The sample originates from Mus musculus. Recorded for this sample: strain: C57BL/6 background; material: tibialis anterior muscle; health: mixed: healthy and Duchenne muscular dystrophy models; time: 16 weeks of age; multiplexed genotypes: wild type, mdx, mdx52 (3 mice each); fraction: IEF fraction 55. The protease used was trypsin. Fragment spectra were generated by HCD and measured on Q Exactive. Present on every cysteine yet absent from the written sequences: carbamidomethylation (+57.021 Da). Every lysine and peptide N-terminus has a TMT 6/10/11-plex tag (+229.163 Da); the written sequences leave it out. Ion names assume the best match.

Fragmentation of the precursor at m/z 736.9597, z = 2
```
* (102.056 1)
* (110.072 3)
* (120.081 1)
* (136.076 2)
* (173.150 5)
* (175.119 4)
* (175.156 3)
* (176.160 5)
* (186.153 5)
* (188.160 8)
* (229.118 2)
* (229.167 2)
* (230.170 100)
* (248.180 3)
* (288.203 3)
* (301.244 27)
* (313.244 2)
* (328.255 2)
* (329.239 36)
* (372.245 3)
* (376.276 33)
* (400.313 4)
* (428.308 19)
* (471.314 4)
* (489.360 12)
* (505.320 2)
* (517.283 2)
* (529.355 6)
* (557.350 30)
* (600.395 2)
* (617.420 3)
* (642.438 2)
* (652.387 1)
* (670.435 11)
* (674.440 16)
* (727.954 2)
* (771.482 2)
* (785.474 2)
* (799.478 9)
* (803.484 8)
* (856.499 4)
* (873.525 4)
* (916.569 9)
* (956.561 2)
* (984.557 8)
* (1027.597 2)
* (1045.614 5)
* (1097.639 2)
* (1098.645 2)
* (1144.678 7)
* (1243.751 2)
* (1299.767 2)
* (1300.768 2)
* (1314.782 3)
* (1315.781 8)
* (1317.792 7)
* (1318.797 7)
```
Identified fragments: 376.276 (y1) | 489.360 (y2) | 617.420 (y3) | 674.440 (y4) | 803.484 (y5) | 916.569 (y6) | 1045.614 (y7) | 1144.678 (y8) | 329.239 (b1) | 428.308 (b2) | 557.350 (b3) | 670.435 (b4) | 799.478 (b5) | 856.499 (b6) | 984.557 (b7) | 1097.639 (b8) | 600.395 (y3-NH3) | 785.474 (y5-H2O) | 1027.597 (y7-H2O) | 301.244 (a1) | 400.313 (a2) | 529.355 (a3) | 642.438 (a4) | 771.482 (a5) | 956.561 (a7) | 727.954 (precursor-H2O^2) | 229.118 (internal-VE) | 102.056 (Imm-E) | 230.170 (intact tag) | 1098.645 (b8+i)
Best match: VVELEGQLK
Chance of being right: 99%
Calculated mass: 1471.9016 Da
Mass error: +2.2 ppm
Share of listed intensity explained: 79%
Protein: Uveal autoantigen with coiled-coil domains and ankyrin repeats (Uaca, Q8CGB3)
Taxon: Mus musculus
Measured neutral mass: 1471.905 Da